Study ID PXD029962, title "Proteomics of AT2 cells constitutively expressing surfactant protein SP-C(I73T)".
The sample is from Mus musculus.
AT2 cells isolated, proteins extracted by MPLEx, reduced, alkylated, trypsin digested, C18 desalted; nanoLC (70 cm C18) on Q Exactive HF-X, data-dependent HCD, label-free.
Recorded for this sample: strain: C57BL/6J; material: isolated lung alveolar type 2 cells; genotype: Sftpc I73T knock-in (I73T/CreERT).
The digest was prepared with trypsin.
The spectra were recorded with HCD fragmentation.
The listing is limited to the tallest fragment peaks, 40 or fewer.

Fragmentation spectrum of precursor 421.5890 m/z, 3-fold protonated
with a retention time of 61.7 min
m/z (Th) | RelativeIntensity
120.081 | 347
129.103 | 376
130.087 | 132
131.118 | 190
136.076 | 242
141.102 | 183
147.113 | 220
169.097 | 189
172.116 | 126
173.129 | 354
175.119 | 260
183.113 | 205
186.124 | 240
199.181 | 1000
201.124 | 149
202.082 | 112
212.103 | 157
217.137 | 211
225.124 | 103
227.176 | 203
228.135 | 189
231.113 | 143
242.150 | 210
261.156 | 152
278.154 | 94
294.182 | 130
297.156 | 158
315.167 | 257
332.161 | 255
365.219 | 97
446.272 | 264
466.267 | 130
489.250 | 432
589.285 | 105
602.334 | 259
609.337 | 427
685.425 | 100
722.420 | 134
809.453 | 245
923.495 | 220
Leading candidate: LIINSLYK(cam)NK
Estimated probability: 0.90
Monoisotopic mass: 1261.7394 Da
Matched intensity: 45%
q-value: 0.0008
From protein: Endoplasmin (Hsp90b1, P08113)
Protein's organism: Mus musculus
Peak assignments: 129.103 (y1-H2O), 130.087 (y1-NH3), 136.076 (imm Y), 147.113 (y1), 199.181 (a2), 227.176 (b2), 261.156 (y2), 297.156 (internal INS-H2O), 315.167 (internal INS), 446.272 (y3), 609.337 (y4), 722.420 (y5), 809.453 (y6), 923.495 (y7)